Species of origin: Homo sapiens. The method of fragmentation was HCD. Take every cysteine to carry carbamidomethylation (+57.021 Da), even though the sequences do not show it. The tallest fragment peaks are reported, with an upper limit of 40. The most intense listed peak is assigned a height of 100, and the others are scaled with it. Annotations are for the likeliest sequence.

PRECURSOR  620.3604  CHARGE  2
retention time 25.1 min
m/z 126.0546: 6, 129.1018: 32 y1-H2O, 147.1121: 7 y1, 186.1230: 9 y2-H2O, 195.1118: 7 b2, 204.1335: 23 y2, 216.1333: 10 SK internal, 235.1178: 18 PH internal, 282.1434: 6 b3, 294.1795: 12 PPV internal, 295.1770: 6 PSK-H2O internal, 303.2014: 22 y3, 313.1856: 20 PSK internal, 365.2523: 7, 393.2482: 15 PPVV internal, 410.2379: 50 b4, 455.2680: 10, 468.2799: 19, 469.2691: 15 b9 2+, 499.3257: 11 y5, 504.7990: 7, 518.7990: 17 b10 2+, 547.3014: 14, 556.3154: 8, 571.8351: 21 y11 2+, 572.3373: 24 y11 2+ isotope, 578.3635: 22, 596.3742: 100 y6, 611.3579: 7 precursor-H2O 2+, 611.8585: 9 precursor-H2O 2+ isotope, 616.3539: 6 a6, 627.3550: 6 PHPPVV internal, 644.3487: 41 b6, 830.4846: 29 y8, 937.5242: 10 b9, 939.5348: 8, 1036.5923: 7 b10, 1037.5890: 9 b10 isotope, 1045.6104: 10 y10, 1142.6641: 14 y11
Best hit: PPSKPHPPVVGK 99%
Molecular formula: C58H94N16O14
Calculated monoisotopic mass: 1238.7135 Da
Error: -5.9 ppm
Share of listed intensity explained: 85%
Bonds covered: 9 of 11
Species: Homo sapiens